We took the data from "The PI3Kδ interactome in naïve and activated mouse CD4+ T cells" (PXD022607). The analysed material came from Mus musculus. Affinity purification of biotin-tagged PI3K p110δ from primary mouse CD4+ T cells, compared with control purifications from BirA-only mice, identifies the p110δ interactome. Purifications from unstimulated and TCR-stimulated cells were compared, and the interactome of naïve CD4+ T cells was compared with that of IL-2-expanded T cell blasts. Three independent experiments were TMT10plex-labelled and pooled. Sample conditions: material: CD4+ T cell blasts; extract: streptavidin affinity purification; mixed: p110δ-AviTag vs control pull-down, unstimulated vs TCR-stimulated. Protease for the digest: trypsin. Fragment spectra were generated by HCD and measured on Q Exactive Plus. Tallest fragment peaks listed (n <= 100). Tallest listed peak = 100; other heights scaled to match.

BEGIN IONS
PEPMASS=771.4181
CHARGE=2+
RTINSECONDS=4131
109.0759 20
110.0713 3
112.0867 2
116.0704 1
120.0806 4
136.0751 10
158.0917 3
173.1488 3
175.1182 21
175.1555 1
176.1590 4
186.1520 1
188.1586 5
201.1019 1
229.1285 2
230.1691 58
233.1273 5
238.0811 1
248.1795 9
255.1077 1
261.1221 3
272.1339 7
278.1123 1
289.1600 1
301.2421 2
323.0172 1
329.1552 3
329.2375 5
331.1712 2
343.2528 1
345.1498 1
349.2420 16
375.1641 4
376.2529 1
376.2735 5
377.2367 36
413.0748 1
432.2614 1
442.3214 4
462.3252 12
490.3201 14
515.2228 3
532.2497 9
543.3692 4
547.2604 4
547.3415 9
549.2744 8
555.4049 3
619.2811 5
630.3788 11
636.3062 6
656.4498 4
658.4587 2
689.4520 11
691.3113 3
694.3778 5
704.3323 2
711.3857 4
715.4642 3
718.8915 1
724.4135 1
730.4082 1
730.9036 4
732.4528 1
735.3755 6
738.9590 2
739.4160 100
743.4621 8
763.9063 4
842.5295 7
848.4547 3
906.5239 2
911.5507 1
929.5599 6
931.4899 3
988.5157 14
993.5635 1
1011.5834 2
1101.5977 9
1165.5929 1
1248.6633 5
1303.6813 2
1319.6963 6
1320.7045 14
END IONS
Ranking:
* [TMT6plex]-FIGM[Oxidation]IVSPYNR (confident)
Modified residues: a TMT 6/10/11-plex tag on the N-terminus and oxidation on M4
Formula: C68[13C]4H113N16[15N]O18S
Error: -3.8 ppm
Intensity explained: 70%
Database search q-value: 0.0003
Source protein: Deubiquitinase MYSM1 (Mysm1, Q69Z66)
Protein positions: 678-688
Observed mass: 1540.822 Da
What each peak is:
y1 +R: 175.1182
y2 +N: 289.1600
y4 +PY: 549.2744
y5 +S: 636.3062
y6 +V: 735.3755
y7 +I: 848.4547
y10 +IGM[Oxidation]: 1165.5929
b1 +[TMT6plex]-F: 377.2367
b2 +I: 490.3201
b3 +G: 547.3415
b4 +M[Oxidation]: 694.3778
b6 +IV: 906.5239
b7 +S: 993.5635
y1-17: 158.0917
y2-17: 272.1339
y4-17: 532.2497
y5-17: 619.2811
y8-64: 931.4899
y9-64: 988.5157
y10-64: 1101.5977
b4-64: 630.3788
b5-64: 743.4621
b6-64: 842.5295
b7-64: 929.5599
a1: 349.2420
a2: 462.3252
p-64^2+: 739.4160
internal-PYN: 375.1641
immonium R-17: 112.0867
immonium F: 120.0806
immonium Y: 136.0751
tag ion: 230.1691